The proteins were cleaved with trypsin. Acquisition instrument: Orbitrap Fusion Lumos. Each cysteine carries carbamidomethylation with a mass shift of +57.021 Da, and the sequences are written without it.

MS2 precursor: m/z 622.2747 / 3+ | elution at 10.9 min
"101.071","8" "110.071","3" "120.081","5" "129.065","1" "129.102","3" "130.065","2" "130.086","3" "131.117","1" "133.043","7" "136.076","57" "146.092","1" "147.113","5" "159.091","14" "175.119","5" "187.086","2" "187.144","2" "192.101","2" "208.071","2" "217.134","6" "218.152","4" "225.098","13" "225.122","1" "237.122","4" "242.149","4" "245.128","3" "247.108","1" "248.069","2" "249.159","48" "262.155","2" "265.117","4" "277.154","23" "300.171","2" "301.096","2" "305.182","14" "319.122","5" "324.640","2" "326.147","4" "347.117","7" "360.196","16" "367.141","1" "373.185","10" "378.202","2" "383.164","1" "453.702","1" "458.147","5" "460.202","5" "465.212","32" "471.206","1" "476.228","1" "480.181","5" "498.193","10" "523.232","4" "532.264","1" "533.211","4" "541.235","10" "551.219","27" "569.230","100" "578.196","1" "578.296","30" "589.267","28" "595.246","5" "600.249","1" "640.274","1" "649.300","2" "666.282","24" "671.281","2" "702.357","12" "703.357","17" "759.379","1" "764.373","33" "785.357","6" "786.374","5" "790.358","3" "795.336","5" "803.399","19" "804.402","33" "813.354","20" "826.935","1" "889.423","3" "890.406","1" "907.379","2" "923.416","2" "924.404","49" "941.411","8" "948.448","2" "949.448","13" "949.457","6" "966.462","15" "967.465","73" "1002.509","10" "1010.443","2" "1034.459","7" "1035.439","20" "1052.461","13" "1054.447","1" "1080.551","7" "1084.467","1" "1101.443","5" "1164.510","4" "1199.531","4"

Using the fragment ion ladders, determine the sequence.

Neutral mass 1863.802 Da (precursor m/z 622.2747, 3+).

The y series goes from the C-terminus, and its starting value is water plus a proton (19.018):
y1 147.113: +128.095 = K
y2 218.152: +71.039 = A
y3 305.182: +87.030 = S
y4 465.212: +160.030 = C(+57.02)
y5 578.296: +113.084 = L/I
y6 764.373: +186.077 = W
y7 924.404: +160.031 = C(+57.02)
y8 1052.461: +128.057 = Q
y9 1199.531: +147.070 = F
Gap from the last y ion to MH+: 665.28 = a stretch that the mass alone does not identify

b series, read from the N-terminus, beginning at a proton (1.007):
b2 225.098: +224.091 = possibly H + S
b3 326.147: +101.049 = T
b4 383.164: +57.017 = G
b5 498.193: +115.029 = D
b6 569.230: +71.037 = A
b7 666.282: +97.052 = P
b8 813.354: +147.072 = F
b9 941.411: +128.057 = Q
b10 1101.443: +160.032 = C(+57.02)

Partial sequence: [224.091]TGDAPFQCWLCSAK. L = Leu or Ile.

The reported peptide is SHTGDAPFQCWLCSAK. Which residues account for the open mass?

The gap of 224.091 is SH, calculated 224.091.
Calculated mass 1863.803 Da; observed 1863.802 Da.

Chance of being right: 99%
Ions assigned:
| m/z | ion |
|---|---|
| 147.113 | y1+ |
| 218.152 | y2+ |
| 305.182 | y3+ |
| 465.212 | y4+ |
| 578.296 | y5+ |
| 764.373 | y6+ |
| 924.404 | y7+ |
| 1052.461 | y8+ |
| 1199.531 | y9+ |
| 225.098 | b2+ |
| 326.147 | b3+ |
| 383.164 | b4+ |
| 498.193 | b5+ |
| 569.230 | b6+ |
| 666.282 | b7+ |
| 813.354 | b8+ |
| 941.411 | b9+ |
| 471.206 | b9++ |
| 1101.443 | b10+ |
| 551.219 | b10++ |
| 129.102 | y1-H2O+ |
| 130.086 | y1-NH3+ |
| 907.379 | y7-NH3+ |
| 453.702 | y7-H2O++ |
| 1034.459 | y8-H2O+ |
| 1035.439 | y8-NH3+ |
| 640.274 | y10-NH3++ |
| 480.181 | b5-H2O+ |
| 324.640 | b7-H2O++ |
| 795.336 | b8-H2O+ |
| 541.235 | a6+ |
| 785.357 | a8+ |
| 217.134 | internal-PF-CO |
| 245.128 | internal-PF |
| 248.069 | internal-CS |
| 300.171 | internal-WL |
| 319.122 | internal-CW-CO |
| 347.117 | internal-CW |
| 373.185 | internal-PFQ |
| 460.202 | internal-CWL |
| 101.071 | imm. Q |
| 110.071 | imm. H |
| 120.081 | imm. F |
| 133.043 | imm. C(cam) |
| 159.091 | imm. W |